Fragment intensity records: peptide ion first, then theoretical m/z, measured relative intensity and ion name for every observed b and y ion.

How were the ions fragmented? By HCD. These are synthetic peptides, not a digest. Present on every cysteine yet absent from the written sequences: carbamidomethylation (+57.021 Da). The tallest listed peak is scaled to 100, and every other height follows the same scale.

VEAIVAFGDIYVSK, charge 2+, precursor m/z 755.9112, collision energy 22
147.1128|11 y1
229.1183|28 b2
234.1448|14 y2
300.1554|51 b3
413.2395|48 b4
496.2766|8 y4
512.3079|15 b5
583.3450|12 b6
724.3876|15 y6
730.4134|14 b7
781.4091|47 y7
928.4775|54 y8
999.5146|88 y9
1098.5830|100 y10
1282.7042|24 y12

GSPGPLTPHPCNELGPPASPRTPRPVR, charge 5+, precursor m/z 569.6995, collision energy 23
145.0608|80 b2
175.1190|3 y1
242.1135|9 b3
299.1350|100 b4
371.2401|3 y3
444.2616|20 y12+++
463.2687|32 y13+++
509.2718|7 b6
543.9777|6 y15+++
581.9919|12 y16+++
610.3195|5 b7
617.3624|20 y11++
635.3355|4 y17+++
665.8887|12 y12++
667.6864|67 y18+++
694.3995|19 y13++
713.3727|6 y19+++
745.7236|32 y20+++
779.4062|18 y21+++
817.1009|8 y22+++
844.4312|4 b9
849.4518|5 y23+++
868.4590|9 y24+++

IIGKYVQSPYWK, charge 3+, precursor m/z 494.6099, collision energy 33
147.1128|35 y1
227.1754|31 b2
284.1969|1 b3
297.1577|21 y4++
333.1921|83 y2
337.7154|1 b6++
340.6738|3 y5++
412.2918|2 b4
445.2607|1 b8++
496.2554|22 y3
535.7689|2 y8++
593.3082|100 y4
599.8164|27 y9++
628.3271|93 y10++
668.3585|1 b11++
674.4236|5 b6
680.3402|80 y5
684.8691|39 y11++
802.4822|1 b7
808.3988|56 y6
907.4672|75 y7
1070.5305|95 y8
1198.6255|2 y9
1255.6470|4 y10

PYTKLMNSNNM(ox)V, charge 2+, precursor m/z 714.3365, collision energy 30
261.1234|79 b2
265.1216|86 y2
362.1711|60 b3
379.1646|39 y3
490.2660|45 b4
493.2075|19 y4
582.2793|100 b10++
603.3501|54 b5
655.7970|72 b11++
694.2825|19 y6
734.3906|56 b6
825.3229|26 y7
848.4335|30 b7
1049.5084|37 b9
1163.5514|29 b10
1167.5497|48 y10

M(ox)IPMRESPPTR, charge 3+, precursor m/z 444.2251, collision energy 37
175.1190|100 y1
261.1267|10 b2
276.1666|4 y2
373.2194|7 y3
421.7276|6 y7++
470.2722|15 y4
487.2478|9 y8++
535.7742|78 y9++
557.3042|13 y5
686.3468|12 y6

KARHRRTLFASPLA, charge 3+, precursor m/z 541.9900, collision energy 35
203.1390|12 y2
300.1918|32 y3
356.2405|4 b3
387.2238|4 y4
403.2544|3 b6++
510.3203|5 b8++
583.8545|15 b9++
619.3730|34 b10++
649.4005|17 b5
662.8891|100 b11++
711.4155|11 b12++
767.9575|27 b13++

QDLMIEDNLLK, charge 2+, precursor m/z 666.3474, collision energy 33
147.1128|25 y1
244.0928|68 b2
260.1969|22 y2
357.1768|59 b3
373.2809|9 y3
422.7424|2 y7++
487.3239|24 y4
488.2173|8 b4
601.3014|2 b5
602.3508|26 y5
731.3934|92 y6
844.4775|100 y7
959.4139|2 b8
975.5179|55 y8
1088.6021|30 y9
1203.6289|11 y10

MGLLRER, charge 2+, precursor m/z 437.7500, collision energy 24
175.1190|100 y1
189.0692|27 b2
287.1770|6 y4++
302.1533|28 b3
304.1616|14 y2
343.7190|15 y5++
372.2298|25 y6++
460.2627|10 y3
571.3384|17 b5
573.3467|10 y4
700.3810|68 b6
743.4523|10 y6